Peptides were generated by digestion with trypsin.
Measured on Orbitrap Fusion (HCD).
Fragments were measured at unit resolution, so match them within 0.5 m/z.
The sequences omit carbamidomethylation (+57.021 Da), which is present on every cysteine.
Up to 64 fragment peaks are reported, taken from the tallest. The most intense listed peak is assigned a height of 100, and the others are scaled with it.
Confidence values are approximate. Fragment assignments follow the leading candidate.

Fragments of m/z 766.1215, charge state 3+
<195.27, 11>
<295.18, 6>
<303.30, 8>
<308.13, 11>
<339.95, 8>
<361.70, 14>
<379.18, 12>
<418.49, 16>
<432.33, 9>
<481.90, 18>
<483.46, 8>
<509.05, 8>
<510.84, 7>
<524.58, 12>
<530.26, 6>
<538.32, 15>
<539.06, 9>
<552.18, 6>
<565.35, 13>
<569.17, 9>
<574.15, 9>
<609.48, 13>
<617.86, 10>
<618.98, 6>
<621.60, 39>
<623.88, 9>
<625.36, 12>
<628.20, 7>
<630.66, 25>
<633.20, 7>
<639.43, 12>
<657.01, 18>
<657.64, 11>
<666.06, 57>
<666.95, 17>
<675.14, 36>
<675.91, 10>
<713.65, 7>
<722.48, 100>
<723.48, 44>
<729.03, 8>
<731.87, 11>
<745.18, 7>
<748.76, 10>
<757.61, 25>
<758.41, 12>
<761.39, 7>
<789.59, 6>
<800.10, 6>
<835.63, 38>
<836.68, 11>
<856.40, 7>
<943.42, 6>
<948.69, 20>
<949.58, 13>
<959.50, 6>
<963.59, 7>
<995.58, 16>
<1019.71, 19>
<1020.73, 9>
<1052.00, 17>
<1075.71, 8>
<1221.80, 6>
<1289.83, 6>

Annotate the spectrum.
ion	m/z
y7	722.48
b13-H2O++	666.06
y7 13C	723.48
y8	835.63
b13++	675.14
b12-H2O++	630.66
y9	948.69
y10	1019.71
b9++	481.90
y20++	1052.00
y19++	995.58
y8++	418.49
b10++	538.32
y7++	361.70
y9 13C	949.58
b4	379.18
b12++	639.43
y6	625.36
b3	308.13
b14++	731.87
b2	195.27
y10 13C	1020.73
b8++	432.33
y18++	959.50
y12	1221.80

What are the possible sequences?
GHIAKQDIVITTALIPGRPAPK
Posterior probability: 0.99

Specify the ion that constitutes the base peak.
The peak at m/z 722.48 belongs to y7, i.e. the last 7 residues (PGRPAPK), charge 1+.

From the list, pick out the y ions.
y6, y7, y8, y9, y10, y12, y18, y19 and y20.

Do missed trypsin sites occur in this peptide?
Missed after K5; count 1.

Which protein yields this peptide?
NAD(P) transhydrogenase subunit alpha part 1 (BK022_05945, A0A1S1P313), residues 248 to 269 (shared; other genes: 1).